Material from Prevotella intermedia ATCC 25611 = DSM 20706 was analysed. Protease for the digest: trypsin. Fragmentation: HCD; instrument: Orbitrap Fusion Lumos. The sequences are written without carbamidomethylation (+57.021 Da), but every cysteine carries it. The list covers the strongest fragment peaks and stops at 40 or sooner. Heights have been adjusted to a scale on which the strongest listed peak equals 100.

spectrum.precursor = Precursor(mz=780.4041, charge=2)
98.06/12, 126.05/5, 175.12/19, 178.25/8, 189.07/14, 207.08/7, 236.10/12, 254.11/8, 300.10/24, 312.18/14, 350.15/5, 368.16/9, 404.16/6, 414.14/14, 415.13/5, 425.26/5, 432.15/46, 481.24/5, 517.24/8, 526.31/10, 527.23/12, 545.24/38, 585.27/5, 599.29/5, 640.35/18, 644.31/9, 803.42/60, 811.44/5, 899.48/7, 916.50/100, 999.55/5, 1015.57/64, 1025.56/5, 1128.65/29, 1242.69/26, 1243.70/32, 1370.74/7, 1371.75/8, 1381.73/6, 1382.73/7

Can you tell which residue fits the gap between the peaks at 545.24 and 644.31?
The step is 99.07; valine (V) has residue mass 99.07 and matches it.

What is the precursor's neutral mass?
1558.794 Da = 2 × (m/z − 1.00728).

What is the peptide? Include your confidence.
[Acetyl]-M[Oxidation]QNLVIYNTLHR [0.99]

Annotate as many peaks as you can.
175.12 y1 | 254.11 b2-CH4SO | 300.10 b2-H2O | 312.18 y2 | 368.16 b3-CH4SO | 404.16 a3 | 414.14 b3-H2O | 415.13 b3-NH3 | 425.26 y3 | 432.15 b3 | 481.24 b4-CH4SO | 517.24 a4 | 526.31 y4 | 527.23 b4-H2O | 545.24 b4 | 640.35 y5 | 644.31 b5 | 803.42 y6 | 899.48 y7-NH3 | 916.50 y7 | 1015.57 y8 | 1128.65 y9 | 1242.69 y10 | 1243.70 y10 isotope | 1370.74 y11 | 1371.75 y11 isotope

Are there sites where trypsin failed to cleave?
The peptide contains none.

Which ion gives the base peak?
m/z 916.50 corresponds to y7, i.e. the last 7 residues (IYNTLHR), charge 1+.